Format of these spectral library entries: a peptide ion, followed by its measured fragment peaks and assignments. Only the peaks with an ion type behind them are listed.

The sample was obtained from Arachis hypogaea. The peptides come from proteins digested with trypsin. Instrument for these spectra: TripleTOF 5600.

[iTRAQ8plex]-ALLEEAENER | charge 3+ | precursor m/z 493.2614
305.2111=53 "intact tag"
376.2454=100 "b1+"
418.2007=21 "y3+"
461.3395=28 "a2+"
489.3280=53 "b2+"
529.2375=17 "y4-H2O+"
547.2493=21 "y4+"
618.2939=29 "y5+"
729.3179=17 "y6-H2O+"
731.4621=16 "b4+"
747.3409=27 "y6+"
858.3455=16 "y7-H2O+"
876.3682=21 "y7+"
Certainty: 0.99